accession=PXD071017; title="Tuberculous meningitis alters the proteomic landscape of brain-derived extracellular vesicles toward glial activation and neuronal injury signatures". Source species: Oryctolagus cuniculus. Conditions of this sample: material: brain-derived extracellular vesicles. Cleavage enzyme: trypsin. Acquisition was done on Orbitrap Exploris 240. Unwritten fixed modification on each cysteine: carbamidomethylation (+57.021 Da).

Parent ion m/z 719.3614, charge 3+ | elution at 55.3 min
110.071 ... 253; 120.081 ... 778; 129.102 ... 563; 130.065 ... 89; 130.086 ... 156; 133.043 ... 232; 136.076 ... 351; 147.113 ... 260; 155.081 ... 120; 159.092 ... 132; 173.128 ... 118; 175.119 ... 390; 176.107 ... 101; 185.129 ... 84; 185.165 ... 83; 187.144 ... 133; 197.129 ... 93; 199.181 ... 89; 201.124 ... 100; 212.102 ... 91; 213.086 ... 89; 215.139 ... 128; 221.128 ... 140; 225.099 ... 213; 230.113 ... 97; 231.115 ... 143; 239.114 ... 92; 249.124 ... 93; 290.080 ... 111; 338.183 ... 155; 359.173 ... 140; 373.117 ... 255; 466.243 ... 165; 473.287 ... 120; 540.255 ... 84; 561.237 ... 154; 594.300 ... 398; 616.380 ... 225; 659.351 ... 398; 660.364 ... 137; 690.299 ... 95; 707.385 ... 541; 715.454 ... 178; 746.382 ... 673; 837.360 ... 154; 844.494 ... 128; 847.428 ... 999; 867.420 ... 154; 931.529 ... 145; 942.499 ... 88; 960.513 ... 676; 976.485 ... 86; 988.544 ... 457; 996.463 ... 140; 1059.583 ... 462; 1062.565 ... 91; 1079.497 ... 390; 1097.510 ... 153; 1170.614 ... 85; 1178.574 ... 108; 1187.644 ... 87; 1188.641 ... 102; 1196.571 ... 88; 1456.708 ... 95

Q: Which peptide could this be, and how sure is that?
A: SHIQQICETVLTSGENLAR - 99%

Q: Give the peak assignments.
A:
mz,ion
847.428,y8
960.513,y9
746.382,y7
707.385,b6
1059.583,y10
594.300,b5
659.351,y6
1079.497,b9-H2O
175.119,y1
110.071,imm H
133.043,imm C(cam)
225.099,b2
466.243,b4
338.183,b3
867.420,b7
1097.510,b9
996.463,b8
187.144,internal LT-CO
215.139,internal LT
473.287,y4
173.128,internal TV-CO
290.080,internal CE
1178.574,b10-H2O
201.124,internal TV
197.129,internal LT-H2O
942.499,y9-H2O
1196.571,b10
185.129,internal LA
540.255,b9-H2O^2

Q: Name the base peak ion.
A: The peak at m/z 847.428 is assigned to y8, which represents the last 8 residues (TSGENLAR), charge 1+.